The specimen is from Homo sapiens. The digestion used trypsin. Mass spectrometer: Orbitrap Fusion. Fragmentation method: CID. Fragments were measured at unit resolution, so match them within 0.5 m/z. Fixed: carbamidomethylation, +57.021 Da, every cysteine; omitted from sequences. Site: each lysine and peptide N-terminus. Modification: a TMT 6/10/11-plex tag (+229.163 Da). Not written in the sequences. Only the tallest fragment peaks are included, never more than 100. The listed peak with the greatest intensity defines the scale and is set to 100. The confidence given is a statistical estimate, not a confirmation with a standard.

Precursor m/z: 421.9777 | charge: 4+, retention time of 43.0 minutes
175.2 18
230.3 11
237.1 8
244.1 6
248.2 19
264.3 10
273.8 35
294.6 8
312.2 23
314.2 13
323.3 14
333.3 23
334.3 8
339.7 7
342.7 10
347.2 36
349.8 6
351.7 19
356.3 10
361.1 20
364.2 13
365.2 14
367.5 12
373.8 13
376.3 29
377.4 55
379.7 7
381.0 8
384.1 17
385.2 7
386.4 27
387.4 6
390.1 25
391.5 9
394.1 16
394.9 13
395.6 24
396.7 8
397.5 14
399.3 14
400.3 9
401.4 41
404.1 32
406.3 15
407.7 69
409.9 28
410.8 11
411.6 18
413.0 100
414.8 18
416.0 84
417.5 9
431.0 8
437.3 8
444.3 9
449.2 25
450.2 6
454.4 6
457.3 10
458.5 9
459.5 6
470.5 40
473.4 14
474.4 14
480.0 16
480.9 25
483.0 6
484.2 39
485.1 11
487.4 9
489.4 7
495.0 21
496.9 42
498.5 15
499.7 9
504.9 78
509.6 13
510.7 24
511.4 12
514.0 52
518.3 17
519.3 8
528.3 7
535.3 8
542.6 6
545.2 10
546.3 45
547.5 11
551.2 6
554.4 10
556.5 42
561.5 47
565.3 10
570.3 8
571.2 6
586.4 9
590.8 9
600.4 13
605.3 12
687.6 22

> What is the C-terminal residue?
R, that is, arginine.

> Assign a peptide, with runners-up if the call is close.
1. LNVHMDSIPHHR (very high)

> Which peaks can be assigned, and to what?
{"y1": 175.2, "y2": 312.2, "y3": 449.2, "y4": 546.3, "y4^2": 273.8, "y6^2": 373.8, "y8^2": 496.9, "y9^2": 565.3, "y9^3": 377.4, "b2": 457.3, "b3": 556.5, "b4^2": 347.2, "b6^2": 470.5, "b7^2": 514.0, "b8^2": 570.3, "b10^2": 687.6, "y3 13C": 450.2}